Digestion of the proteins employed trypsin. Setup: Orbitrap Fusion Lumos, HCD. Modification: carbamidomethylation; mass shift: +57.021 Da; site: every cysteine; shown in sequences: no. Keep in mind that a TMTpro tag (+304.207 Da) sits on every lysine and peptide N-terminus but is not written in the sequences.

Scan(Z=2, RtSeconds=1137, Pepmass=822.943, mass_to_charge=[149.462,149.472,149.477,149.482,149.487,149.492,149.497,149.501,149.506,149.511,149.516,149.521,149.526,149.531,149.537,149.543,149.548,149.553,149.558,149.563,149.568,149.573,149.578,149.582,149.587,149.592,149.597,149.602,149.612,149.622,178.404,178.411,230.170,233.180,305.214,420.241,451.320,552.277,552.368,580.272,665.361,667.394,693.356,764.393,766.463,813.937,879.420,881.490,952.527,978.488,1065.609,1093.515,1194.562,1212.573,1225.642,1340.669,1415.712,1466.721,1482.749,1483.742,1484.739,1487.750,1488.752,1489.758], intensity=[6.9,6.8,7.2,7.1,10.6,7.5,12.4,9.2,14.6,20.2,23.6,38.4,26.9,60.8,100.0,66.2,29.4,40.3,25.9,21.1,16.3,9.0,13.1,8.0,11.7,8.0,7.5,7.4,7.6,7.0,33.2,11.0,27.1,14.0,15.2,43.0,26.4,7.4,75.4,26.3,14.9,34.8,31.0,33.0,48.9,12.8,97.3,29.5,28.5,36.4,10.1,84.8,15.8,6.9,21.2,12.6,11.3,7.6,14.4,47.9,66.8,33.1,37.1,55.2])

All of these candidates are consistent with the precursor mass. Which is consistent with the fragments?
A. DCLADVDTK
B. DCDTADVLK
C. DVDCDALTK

DCLADVDTK, option A.

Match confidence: confident
Fragment ions: {"879.420": "b5", "1093.515": "b7", "552.368": "y2", "766.463": "y4", "420.241": "b1", "978.488": "b6", "667.394": "y3", "764.393": "b4", "693.356": "b3", "881.490": "y5", "952.527": "y6", "451.320": "y1", "580.272": "b2", "1225.642": "y8", "1194.562": "b8", "305.214": "intact tag", "665.361": "a3", "813.937": "p-H2O²⁺", "1065.609": "y7", "552.277": "a2"}